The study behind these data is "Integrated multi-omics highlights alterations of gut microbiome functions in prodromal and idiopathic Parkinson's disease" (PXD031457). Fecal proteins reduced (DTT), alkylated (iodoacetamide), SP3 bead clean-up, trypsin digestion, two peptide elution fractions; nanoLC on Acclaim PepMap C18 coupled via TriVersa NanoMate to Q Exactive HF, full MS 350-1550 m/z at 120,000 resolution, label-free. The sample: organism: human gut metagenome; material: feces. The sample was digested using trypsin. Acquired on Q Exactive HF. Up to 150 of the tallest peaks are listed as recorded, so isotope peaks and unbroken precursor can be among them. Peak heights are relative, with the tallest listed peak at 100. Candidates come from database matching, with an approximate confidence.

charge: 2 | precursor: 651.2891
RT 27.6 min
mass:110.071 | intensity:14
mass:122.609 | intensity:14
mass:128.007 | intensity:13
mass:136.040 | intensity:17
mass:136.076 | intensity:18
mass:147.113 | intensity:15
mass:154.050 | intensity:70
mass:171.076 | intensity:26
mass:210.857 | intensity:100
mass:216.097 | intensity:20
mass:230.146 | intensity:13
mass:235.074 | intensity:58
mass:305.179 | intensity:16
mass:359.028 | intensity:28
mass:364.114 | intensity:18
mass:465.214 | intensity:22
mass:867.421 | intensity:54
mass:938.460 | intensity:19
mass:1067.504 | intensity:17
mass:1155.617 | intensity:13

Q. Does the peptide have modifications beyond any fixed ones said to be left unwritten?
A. Yes, it is modified: oxidation on M2 and carbamidomethylation on C9.

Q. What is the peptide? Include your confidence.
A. {"SM[+15.9949]EASTTLC[+57.0215]GTK": "99%"}

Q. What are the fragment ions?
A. 147.11 -> y1, 171.08 -> b2-CH4SO, 230.15 -> y2-H2O, 235.07 -> b2, 305.18 -> y3, 364.11 -> b3, 465.21 -> y4, 867.42 -> y8, 938.46 -> y9, 1067.50 -> y10

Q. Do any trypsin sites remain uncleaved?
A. None were missed.

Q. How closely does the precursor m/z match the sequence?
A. The error is -0.2 ppm, given a calculated m/z of 651.2892.